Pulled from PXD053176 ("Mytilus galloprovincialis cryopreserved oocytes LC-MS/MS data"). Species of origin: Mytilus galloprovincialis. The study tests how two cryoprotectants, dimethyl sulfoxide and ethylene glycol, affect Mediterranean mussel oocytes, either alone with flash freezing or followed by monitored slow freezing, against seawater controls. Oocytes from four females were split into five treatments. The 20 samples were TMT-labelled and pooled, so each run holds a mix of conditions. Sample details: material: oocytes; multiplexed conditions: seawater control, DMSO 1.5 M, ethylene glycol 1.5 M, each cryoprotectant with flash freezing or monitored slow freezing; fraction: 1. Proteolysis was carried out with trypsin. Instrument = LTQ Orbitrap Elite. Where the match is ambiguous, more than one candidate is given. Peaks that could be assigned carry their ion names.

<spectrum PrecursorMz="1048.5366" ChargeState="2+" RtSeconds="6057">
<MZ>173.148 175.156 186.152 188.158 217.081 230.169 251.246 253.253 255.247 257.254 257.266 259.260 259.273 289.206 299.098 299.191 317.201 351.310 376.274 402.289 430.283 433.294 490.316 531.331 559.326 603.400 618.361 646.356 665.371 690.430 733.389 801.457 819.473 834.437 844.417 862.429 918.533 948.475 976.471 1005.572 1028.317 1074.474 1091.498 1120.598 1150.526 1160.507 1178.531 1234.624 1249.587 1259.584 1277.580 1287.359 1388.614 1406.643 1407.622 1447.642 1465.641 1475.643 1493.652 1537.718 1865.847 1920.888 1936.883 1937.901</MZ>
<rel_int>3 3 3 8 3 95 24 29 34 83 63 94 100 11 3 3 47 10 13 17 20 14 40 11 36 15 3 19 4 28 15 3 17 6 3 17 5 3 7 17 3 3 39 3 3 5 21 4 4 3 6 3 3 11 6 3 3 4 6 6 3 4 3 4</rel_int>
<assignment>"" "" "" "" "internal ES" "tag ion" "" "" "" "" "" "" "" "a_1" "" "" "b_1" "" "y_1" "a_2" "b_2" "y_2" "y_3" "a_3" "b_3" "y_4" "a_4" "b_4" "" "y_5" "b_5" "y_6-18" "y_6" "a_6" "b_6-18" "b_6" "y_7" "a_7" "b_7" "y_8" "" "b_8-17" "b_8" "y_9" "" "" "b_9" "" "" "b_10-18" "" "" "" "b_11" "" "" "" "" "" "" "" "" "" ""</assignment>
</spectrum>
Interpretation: (tmt)-SIESSENDSVESIGGK(tmt) - almost certain, 99%
Modified residues: a TMT 6/10/11-plex tag on the N-terminus and a TMT 6/10/11-plex tag on K16 | Elemental formula: C81[13C]8H148N20[15N]2O35 | Precursor mass error: -4.8 ppm | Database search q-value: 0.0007 | Taxon: Mytilus galloprovincialis | Order not shown by the fragments: none